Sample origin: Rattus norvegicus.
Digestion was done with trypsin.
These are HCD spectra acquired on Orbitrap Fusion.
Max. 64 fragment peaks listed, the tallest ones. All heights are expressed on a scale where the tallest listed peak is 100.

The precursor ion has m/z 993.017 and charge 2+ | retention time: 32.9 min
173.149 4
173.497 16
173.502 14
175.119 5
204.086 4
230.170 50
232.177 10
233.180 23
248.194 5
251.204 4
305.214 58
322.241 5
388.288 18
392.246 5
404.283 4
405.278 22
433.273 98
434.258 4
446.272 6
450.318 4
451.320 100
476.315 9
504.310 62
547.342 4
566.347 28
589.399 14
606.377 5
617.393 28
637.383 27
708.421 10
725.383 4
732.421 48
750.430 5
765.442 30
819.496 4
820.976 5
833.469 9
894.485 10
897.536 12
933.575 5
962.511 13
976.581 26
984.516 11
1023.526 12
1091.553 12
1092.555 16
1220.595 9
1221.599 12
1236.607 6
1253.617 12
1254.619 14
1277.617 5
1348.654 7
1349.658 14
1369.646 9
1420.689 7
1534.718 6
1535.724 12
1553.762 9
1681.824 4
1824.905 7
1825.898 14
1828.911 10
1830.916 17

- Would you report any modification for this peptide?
  Yes: a TMTpro tag on the N-terminus and a TMTpro tag on K13.

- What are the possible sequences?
  [TMTpro]-QALDTEEEGAADK[TMTpro], probability 99%

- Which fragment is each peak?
  y1 = 451.32, y2 = 566.35, y3 = 637.38, y4 = 708.42, y5 = 765.44, y6 = 894.49, y7 = 1023.53, y9 = 1253.62, b1 = 433.27, b2 = 504.31, b3 = 617.39, b4 = 732.42, b5 = 833.47, b6 = 962.51, b7 = 1091.55, b8 = 1220.60, b9 = 1277.62, b10 = 1348.65, b12 = 1534.72, a1 = 405.28, a2 = 476.32, a3 = 589.40, tag ion = 305.21, b7 M+1 = 1092.56, b8 M+1 = 1221.60, y9 M+1 = 1254.62

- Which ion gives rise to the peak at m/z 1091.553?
  The ion observed at m/z 1091.553 is b7. It represents the first 7 residues (QALDTEE), charge 1+.

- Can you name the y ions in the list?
  y1, y2, y3, y4, y5, y6, y7 and y9.

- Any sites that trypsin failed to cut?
  Missed sites: 0.

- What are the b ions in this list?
  b1, b2, b3, b4, b5, b6, b7, b8, b9, b10 and b12.